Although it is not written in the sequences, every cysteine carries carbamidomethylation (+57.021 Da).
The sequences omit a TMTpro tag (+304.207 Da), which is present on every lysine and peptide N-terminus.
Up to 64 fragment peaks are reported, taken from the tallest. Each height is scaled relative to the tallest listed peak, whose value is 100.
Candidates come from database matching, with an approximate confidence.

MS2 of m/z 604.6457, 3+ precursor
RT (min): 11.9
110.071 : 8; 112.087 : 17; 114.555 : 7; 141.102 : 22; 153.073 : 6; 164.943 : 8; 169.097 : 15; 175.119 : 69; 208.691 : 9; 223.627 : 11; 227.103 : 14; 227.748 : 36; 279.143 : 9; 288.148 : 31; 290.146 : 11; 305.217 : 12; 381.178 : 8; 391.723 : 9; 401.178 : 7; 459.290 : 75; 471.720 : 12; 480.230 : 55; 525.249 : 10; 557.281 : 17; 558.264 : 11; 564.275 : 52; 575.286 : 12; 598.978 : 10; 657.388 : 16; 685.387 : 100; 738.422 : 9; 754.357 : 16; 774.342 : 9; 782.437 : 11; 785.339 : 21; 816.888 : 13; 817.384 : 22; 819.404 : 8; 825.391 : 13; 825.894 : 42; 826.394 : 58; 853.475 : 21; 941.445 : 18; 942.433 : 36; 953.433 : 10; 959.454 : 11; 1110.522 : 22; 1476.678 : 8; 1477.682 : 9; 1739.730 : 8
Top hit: PGPEPAPATDERDR [very high]
Modifications: only the fixed ones
Formula: C70[13C]7H123N21[15N]2O27
Source protein: Plectin (PLEC, Q15149)
Species: Homo sapiens
Neutral mass: 1810.915 Da
Peaks accounted for:
- 685.387: b4
- 459.290: b2
- 175.119: y1
- 480.230: y8++
- 564.275: y10++
- 942.433: y8-NH3
- 288.148: y4++
- 1110.522: y10-NH3
- 141.102: internal PA-CO
- 853.475: b6
- 941.445: y8-H2O
- 557.281: y4-H2O
- 112.087: Imm-R-NH3
- 657.388: a4
- 169.097: internal PA
- 227.103: internal PE
- 471.720: y8-NH3++
- 305.217: cleaved tag
- 575.286: y4
- 558.264: y4-NH3
- 223.627: y3++
- 290.146: y2
- 782.437: b5
- 959.454: y8
- 774.342: y6-NH3
- 279.143: y4-H2O++
- 381.178: internal GPEP
- 819.404: b13++
- 401.178: internal DER

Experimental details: The sample comes from Homo sapiens. The sample: material: cells. Proteins were cut into peptides with trypsin. The fragments were produced by HCD.